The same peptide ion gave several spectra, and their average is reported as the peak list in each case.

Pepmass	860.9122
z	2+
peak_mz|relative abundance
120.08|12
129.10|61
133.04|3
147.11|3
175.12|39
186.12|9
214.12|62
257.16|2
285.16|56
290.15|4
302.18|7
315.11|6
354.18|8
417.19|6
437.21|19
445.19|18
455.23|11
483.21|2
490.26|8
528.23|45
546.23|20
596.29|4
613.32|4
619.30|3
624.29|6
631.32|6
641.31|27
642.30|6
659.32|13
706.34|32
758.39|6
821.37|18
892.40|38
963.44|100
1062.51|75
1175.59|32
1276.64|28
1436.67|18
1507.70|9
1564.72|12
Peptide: [Carbamidomethyl]-VGAC[Carbamidomethyl]TLVAADSETVDR - confident
Molecular formula: C69H117N21O28S
Cleavages seen: 14 of 15
Protein: Aspartate aminotransferase (aspC, P00509)
Protein's organism: Escherichia coli
Ion assignments: 175.12 (y1+), 290.15 (y2+), 490.26 (y4+), 619.30 (y5+), 706.34 (y6+), 821.37 (y7+), 892.40 (y8+), 963.44 (y9+), 1062.51 (y10+), 1175.59 (y11+), 1276.64 (y12+), 1436.67 (y13+), 1507.70 (y14+), 1564.72 (y15+), 214.12 (b2+), 285.16 (b3+), 445.19 (b4+), 546.23 (b5+), 659.32 (b6+), 758.39 (b7+), 528.23 (b5-H2O+), 641.31 (b6-H2O+), 129.10 (a1+), 186.12 (a2+), 257.16 (a3+), 417.19 (a4+), 631.32 (a6+), 133.04 (C(cam) immonium), 642.30 (b6-H2O+ 13C)

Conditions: Sample organism: Escherichia coli. Method used for fragmentation: HCD.